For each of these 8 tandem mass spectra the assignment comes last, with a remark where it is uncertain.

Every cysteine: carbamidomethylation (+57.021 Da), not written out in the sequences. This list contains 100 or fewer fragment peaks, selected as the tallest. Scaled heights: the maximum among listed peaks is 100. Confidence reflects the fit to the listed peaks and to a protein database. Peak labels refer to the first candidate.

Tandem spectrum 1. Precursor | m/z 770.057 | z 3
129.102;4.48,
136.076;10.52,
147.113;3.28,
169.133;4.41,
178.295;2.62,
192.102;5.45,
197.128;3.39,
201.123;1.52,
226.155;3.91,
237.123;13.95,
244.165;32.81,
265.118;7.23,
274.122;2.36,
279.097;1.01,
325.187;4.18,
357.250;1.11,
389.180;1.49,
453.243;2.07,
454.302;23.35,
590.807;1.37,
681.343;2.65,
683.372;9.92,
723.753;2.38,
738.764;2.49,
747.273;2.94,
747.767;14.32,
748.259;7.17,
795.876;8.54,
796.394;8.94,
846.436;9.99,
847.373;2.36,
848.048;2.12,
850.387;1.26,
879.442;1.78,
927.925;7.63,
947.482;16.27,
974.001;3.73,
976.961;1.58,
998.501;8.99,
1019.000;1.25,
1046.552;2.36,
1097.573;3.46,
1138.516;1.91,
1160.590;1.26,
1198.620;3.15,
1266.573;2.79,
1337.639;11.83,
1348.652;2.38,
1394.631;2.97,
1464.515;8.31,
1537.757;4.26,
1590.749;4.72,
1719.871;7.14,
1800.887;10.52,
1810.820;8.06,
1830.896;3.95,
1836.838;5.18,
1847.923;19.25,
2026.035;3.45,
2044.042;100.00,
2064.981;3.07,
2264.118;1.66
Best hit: no reliable match

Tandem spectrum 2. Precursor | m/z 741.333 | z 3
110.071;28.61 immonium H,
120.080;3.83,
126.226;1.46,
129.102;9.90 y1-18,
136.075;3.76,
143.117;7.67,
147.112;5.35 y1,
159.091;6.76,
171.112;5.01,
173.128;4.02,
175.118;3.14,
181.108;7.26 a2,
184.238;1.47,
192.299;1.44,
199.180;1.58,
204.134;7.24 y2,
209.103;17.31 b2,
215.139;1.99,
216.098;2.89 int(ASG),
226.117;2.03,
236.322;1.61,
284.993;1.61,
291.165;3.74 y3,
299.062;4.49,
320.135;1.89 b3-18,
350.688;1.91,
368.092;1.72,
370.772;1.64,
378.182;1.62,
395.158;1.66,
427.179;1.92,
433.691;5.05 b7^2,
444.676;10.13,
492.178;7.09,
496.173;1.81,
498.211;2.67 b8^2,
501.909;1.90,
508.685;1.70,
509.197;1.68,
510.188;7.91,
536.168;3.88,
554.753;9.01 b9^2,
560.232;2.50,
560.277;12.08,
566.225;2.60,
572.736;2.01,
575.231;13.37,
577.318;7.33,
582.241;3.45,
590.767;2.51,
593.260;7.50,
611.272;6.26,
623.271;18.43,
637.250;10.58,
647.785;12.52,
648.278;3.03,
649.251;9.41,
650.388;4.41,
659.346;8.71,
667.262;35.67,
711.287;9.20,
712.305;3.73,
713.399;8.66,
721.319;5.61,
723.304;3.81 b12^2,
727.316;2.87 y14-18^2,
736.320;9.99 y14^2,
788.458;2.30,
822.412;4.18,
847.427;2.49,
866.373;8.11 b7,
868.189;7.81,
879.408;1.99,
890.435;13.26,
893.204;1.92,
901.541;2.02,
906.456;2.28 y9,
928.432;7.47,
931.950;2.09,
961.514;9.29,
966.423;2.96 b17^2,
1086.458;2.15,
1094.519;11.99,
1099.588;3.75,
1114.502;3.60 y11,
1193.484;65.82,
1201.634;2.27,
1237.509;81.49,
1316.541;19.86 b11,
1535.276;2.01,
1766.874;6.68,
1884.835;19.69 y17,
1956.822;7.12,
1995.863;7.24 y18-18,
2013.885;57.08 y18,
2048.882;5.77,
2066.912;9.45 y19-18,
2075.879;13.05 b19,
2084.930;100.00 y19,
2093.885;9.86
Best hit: HAEQERDELADEITNSASGK with a sodium ion in place of a proton (+21.982 Da); the site is not settled (90%)

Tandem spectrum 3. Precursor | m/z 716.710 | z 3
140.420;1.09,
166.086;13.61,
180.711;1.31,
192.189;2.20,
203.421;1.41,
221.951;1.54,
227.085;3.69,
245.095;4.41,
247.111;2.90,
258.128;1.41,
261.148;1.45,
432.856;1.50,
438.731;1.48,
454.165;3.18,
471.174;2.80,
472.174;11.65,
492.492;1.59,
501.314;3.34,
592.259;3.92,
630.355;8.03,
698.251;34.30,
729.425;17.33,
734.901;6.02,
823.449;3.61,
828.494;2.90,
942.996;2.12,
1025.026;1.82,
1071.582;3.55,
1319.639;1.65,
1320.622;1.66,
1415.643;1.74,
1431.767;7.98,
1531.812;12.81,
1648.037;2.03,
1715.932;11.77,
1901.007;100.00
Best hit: no reliable match

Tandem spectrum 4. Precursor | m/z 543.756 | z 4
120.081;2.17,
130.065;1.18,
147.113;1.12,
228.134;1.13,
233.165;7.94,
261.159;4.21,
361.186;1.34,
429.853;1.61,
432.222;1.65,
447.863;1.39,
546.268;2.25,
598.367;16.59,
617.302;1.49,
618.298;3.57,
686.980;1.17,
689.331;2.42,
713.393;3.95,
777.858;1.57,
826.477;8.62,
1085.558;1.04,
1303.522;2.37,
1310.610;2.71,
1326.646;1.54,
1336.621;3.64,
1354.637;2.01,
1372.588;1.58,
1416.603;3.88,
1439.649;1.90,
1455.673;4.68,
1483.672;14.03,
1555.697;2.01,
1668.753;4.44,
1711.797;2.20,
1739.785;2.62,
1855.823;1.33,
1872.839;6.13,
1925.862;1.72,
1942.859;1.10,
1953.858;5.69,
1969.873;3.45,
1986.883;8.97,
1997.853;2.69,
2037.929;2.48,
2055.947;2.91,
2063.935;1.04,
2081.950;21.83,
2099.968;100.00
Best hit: none found

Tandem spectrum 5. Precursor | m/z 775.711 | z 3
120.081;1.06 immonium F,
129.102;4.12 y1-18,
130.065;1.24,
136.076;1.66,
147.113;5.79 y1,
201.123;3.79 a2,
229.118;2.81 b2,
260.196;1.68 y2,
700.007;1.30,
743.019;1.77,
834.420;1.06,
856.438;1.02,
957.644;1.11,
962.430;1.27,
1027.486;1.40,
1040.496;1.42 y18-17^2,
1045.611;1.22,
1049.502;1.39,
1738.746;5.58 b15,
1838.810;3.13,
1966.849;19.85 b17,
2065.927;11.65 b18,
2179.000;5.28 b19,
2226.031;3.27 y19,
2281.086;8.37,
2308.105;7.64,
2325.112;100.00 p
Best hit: VEEQEPELTSTPNFVVEVIK with a calcium ion in place of two protons (+37.947 Da); the site is not settled (40%); or LDCVHMLLQMGANHTSQEIK (20%); or other (40%)
The evidence is split between these peptides.

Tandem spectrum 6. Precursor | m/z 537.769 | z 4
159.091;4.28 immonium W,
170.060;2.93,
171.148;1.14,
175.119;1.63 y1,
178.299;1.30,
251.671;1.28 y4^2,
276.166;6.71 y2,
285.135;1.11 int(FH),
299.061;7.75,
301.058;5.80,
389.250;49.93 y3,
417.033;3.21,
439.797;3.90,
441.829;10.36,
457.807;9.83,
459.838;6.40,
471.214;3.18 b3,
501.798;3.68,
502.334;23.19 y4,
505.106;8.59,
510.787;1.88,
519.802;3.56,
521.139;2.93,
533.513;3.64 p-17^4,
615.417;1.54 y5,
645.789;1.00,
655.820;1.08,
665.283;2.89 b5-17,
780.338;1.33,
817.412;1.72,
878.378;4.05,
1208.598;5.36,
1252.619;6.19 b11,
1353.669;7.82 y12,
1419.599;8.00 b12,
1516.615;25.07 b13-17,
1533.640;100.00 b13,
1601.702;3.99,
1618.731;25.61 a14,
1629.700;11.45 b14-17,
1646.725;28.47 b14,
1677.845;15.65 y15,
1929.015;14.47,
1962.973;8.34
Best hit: WFHPNITGVEAENLLLTR + a calcium ion in place of two protons (+37.947 Da) (site open) (90%)

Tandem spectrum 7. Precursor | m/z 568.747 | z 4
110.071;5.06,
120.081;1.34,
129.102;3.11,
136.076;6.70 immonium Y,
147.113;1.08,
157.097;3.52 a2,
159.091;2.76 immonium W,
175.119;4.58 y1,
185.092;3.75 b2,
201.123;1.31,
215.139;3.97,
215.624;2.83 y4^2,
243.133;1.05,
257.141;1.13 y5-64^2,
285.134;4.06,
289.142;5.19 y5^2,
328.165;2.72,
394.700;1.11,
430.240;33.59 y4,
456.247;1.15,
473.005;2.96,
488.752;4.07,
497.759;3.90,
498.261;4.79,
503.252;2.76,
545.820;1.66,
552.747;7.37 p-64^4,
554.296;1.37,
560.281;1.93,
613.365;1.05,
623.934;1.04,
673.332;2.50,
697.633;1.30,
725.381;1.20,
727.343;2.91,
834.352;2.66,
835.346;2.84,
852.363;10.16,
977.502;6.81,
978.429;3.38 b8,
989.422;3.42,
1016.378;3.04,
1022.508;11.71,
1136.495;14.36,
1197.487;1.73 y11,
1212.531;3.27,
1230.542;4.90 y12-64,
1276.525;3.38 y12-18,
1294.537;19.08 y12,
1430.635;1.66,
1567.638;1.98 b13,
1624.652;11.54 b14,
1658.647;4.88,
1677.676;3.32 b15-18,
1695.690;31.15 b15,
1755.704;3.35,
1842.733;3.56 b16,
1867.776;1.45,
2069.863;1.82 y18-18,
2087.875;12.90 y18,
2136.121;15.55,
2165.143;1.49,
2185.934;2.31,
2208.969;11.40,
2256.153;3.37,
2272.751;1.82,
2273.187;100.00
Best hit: SPWSNKYDPPLEDGAM[Oxidation]PSAR + a calcium ion in place of two protons (+37.947 Da) (site open) (40%); or other (60%)

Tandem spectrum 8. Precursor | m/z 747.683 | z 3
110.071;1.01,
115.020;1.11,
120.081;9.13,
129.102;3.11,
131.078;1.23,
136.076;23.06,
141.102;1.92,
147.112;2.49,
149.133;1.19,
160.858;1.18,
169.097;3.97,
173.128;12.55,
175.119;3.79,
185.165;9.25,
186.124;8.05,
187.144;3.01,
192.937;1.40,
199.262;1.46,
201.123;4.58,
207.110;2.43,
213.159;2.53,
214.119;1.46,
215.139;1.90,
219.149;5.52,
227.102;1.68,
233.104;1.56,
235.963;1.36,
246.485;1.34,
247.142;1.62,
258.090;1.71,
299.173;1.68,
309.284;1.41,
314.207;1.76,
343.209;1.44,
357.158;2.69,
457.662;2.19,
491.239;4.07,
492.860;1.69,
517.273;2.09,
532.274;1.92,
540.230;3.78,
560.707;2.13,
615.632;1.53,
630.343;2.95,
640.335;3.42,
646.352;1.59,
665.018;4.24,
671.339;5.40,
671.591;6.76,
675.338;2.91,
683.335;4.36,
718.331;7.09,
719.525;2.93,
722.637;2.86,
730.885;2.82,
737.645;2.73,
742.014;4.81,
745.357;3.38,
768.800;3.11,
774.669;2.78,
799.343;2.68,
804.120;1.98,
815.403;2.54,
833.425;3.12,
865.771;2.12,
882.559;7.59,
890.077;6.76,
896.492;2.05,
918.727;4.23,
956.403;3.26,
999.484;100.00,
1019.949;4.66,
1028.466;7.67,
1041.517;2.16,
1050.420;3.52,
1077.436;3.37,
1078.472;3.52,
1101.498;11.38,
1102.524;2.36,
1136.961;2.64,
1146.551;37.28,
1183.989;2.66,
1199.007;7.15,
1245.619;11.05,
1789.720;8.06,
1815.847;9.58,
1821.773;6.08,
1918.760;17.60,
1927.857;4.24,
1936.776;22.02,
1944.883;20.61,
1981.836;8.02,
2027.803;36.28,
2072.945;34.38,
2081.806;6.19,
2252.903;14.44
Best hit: no reliable match

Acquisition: Sample species: Homo sapiens. The digesting enzyme was trypsin. Instrument: Orbitrap Fusion Lumos. Charge deconvolution was applied to those fragments whose charge was readable.